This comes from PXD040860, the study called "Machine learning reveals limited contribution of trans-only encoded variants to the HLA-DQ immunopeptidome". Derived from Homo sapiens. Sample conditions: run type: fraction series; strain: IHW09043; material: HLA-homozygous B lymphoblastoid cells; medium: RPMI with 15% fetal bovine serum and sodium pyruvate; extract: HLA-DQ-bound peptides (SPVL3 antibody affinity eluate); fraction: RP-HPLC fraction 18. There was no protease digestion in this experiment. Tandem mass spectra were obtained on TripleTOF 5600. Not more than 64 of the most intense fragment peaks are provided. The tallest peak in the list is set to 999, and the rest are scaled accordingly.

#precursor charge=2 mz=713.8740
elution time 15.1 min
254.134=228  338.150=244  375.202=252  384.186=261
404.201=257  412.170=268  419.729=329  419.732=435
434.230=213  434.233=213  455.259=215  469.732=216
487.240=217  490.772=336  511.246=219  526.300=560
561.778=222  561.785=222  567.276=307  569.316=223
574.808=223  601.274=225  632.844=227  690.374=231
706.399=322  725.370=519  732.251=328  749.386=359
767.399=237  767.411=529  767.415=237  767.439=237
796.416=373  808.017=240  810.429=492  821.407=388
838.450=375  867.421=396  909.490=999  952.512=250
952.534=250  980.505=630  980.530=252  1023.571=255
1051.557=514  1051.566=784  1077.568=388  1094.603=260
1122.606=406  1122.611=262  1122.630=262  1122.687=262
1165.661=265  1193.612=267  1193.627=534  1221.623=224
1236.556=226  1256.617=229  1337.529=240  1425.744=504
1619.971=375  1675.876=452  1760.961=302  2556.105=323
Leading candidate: LPRGGGASAAAAAAAASG, probability 0.90
Monoisotopic mass: 1425.7324 Da
Share of listed intensity explained: 26%
Bond coverage: 8 of 17
Source protein: Transmembrane protein 64 (TMEM64, Q6YI46)
Protein positions: 46-63
Organism: Homo sapiens
Order not shown by the fragments: L1-A9, S17-G18
What each peak is:
254.134=228[n/a]  338.150=244[n/a]  375.202=252[b9-18^2]  384.186=261[n/a]
404.201=257[n/a]  412.170=268[n/a]  419.729=329[b10^2]  419.732=435[n/a]
434.230=213[n/a]  434.233=213[n/a]  455.259=215[n/a]  469.732=216[n/a]
487.240=217[n/a]  490.772=336[b12^2]  511.246=219[n/a]  526.300=560[n/a]
561.778=222[n/a]  561.785=222[n/a]  567.276=307[n/a]  569.316=223[n/a]
574.808=223[n/a]  601.274=225[n/a]  632.844=227[b16^2]  690.374=231[n/a]
706.399=322[n/a]  725.370=519[n/a]  732.251=328[n/a]  749.386=359[n/a]
767.399=237[n/a]  767.411=529[n/a]  767.415=237[b9]  767.439=237[n/a]
796.416=373[n/a]  808.017=240[n/a]  810.429=492[n/a]  821.407=388[n/a]
838.450=375[b10]  867.421=396[n/a]  909.490=999[b11]  952.512=250[n/a]
952.534=250[a12]  980.505=630[n/a]  980.530=252[b12]  1023.571=255[a13]
1051.557=514[n/a]  1051.566=784[b13]  1077.568=388[n/a]  1094.603=260[a14]
1122.606=406[b14]  1122.611=262[n/a]  1122.630=262[n/a]  1122.687=262[n/a]
1165.661=265[n/a]  1193.612=267[n/a]  1193.627=534[b15]  1221.623=224[n/a]
1236.556=226[n/a]  1256.617=229[n/a]  1337.529=240[n/a]  1425.744=504[n/a]
1619.971=375[n/a]  1675.876=452[n/a]  1760.961=302[n/a]  2556.105=323[n/a]